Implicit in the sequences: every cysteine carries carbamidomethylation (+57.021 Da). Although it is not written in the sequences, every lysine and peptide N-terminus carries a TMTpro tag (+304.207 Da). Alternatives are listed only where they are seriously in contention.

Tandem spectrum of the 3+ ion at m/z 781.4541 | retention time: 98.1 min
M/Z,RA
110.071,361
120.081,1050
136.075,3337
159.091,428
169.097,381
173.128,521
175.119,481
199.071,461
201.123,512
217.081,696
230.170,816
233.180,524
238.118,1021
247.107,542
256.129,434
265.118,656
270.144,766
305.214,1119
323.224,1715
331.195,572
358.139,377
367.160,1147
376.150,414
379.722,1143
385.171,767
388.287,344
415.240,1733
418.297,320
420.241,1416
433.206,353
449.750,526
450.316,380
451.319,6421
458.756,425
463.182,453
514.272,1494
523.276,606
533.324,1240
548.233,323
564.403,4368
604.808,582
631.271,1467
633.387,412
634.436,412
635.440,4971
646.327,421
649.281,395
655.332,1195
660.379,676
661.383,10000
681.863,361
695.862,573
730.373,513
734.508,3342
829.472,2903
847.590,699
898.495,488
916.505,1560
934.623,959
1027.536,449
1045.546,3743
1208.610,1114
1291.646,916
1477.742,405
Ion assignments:
- Imm-Y, 136.075
- internal PA, 169.097
- internal TV-CO, 173.128
- internal SE-H2O, 199.071
- internal TV, 201.123
- internal SE, 217.081
- internal PAS-H2O, 238.118
- internal YT-H2O, 247.107
- internal PAS, 256.129
- internal YT, 265.118
- intact tag, 305.214
- internal PASE, 385.171
- b1, 420.241
- y1, 451.319
- b2, 533.324
- internal PASEY, 548.233
- y2, 564.403
- a3, 633.387
- y3, 635.440
- internal PASEYT, 649.281
- b3, 661.383
- y4, 734.508
- b5, 829.472
- y5, 847.590
- b6-H2O, 898.495
- b6, 916.505
- y6, 934.623
- b7-H2O, 1027.536
- b7, 1045.546
- b8, 1208.610
- b9-H2O, 1291.646
- b11-H2O, 1477.742
Match: N(+0.98)LQPASEYTVSLVAIK
Certainty: very high, 99%
Alternatives: none close
Mods: deamidation on N1 | Share of listed intensity explained: 71% | Bonds covered: 13 of 15 | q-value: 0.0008 | Order taken from the database: P4-A5, T9-V10

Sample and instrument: The sample was taken from Homo sapiens. For digestion, trypsin was used. Measured on Orbitrap Exploris 480 (HCD).